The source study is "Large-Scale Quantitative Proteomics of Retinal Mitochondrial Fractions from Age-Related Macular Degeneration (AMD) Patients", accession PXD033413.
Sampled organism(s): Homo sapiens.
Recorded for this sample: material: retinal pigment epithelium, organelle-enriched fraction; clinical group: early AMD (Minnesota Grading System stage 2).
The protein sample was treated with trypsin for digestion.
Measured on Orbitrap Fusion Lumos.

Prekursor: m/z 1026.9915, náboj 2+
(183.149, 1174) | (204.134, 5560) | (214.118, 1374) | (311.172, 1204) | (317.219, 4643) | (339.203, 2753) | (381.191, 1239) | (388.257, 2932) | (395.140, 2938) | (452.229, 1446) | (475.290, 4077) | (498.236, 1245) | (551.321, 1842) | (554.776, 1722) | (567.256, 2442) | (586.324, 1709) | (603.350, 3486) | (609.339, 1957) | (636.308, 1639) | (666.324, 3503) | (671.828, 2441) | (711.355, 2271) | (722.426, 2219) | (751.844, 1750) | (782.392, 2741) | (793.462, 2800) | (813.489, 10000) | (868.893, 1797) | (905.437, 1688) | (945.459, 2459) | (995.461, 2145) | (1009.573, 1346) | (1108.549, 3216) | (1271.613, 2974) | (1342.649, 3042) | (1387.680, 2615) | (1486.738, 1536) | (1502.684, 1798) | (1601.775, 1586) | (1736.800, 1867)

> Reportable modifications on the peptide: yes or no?
The answer is yes: carbamidomethylation on C13.

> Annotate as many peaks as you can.
204.134 → y2
317.219 → y3
388.257 → y4
551.321 → y5
711.355 → y6
782.392 → y7
945.459 → y8
1387.680 → y12
1486.738 → y13
1601.775 → y14
905.437 → y16++
381.191 → b3
452.229 → b4
567.256 → b5
666.324 → b6
995.461 → b9
498.236 → b9++
1108.549 → b10
554.776 → b10++
1271.613 → b11
636.308 → b11++
1342.649 → b12
671.828 → b12++
1502.684 → b13
751.844 → b13++
1736.800 → b15
868.893 → b15++
395.140 → internal-YAC(cam)

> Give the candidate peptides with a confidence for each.
1. KDHADVSNQLYAC(cam)YAIGK [secure, 99%]

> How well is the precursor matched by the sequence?
The calculated value is m/z 1026.9940, and the resulting error is -2.4 ppm.

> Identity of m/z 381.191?
mz=381.191; ion=b3; description=the first 3 residues (KDH), charge 1+

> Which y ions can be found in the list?
y2, y3, y4, y5, y6, y7, y8, y12, y13, y14 and y16.